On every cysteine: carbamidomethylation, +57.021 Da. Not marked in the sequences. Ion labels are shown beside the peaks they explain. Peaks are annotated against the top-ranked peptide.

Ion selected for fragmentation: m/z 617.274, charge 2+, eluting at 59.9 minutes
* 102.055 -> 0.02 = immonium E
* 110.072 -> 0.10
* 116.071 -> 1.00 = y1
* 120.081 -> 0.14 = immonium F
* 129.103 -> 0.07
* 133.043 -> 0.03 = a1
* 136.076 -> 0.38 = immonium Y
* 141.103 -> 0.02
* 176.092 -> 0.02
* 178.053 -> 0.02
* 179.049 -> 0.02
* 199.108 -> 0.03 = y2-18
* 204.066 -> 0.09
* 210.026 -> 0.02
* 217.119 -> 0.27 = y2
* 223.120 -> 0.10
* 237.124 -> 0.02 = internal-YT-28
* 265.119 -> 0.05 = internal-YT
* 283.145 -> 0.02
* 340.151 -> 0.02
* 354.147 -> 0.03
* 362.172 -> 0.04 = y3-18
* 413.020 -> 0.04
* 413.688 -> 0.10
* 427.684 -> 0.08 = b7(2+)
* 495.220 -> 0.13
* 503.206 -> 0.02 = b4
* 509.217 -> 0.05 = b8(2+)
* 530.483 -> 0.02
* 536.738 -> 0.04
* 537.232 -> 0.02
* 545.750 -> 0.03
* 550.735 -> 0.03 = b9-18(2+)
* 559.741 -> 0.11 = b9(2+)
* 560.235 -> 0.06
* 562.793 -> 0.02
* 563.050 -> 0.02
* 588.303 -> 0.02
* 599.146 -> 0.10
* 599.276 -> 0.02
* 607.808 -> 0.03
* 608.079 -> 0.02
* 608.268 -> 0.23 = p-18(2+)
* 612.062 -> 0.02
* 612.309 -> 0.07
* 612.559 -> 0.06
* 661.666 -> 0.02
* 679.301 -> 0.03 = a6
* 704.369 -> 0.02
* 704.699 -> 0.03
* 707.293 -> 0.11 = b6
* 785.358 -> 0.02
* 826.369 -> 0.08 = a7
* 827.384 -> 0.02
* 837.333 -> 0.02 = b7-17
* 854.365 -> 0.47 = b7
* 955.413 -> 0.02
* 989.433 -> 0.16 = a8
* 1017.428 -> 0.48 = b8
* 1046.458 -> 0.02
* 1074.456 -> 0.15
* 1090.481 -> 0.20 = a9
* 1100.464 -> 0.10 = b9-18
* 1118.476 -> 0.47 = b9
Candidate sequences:
1. CGERGFFYTP (0.99)
Molecular formula: C56H76N14O16S
Share of listed intensity explained: 74%
Cleavages seen: 5 of 9
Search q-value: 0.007
Stretches of unproven order: C1-R4, G5-F6

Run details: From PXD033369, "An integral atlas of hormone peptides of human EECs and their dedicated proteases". The sample is from Homo sapiens. Recorded for this sample: genotype: wild type. These peptides were analyzed without prior protease digestion. The instrument used was Orbitrap Exploris 480.